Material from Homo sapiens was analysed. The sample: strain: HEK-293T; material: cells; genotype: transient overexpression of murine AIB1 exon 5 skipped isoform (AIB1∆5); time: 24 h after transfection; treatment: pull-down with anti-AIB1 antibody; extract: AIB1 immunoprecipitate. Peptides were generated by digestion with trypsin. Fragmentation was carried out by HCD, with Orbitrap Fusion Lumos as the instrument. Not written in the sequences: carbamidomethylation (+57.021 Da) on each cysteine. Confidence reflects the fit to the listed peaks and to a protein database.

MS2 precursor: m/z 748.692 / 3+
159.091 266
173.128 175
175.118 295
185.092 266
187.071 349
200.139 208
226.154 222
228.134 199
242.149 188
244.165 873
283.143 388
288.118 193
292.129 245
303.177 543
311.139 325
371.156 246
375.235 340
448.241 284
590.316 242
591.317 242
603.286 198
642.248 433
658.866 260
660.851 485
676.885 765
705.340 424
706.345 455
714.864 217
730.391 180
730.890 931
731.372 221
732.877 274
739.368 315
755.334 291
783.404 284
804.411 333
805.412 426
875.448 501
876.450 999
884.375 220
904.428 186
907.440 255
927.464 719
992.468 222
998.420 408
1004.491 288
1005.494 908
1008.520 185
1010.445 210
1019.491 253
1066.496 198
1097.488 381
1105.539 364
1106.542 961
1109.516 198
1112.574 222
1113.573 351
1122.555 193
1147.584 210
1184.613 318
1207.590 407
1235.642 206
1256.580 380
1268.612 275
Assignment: HCNMVLENVKEMWTEVPK (0.90)
Chemical formula: C97H154N26O29S3; Calculated mass: 2243.0537 Da; Cleavages seen: 7 of 17; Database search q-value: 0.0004; Protein: Small nuclear ribonucleoprotein Sm D2 (SNRPD2, P62316); Position in protein: 62-79; Order not shown by the fragments: H1-V5, E11-V16, P17-K18
Annotated peaks: 244.165 y2; 1019.491 y8; 1147.584 y9; 642.248 b5; 755.334 b6; 884.375 b7; 998.420 b8; 1097.488 b9; 226.154 y2-H2O; 159.091 W immonium
Further peaks fit a co-eluting peptide: GETTTEAVDAATAEK (2+, m/z 747.35): 187.071 b2; 288.118 b3; 448.241 y4; 590.316 y6; 705.340 y7; 804.411 y8; 875.448 y9; 1004.491 y10; 1105.539 y11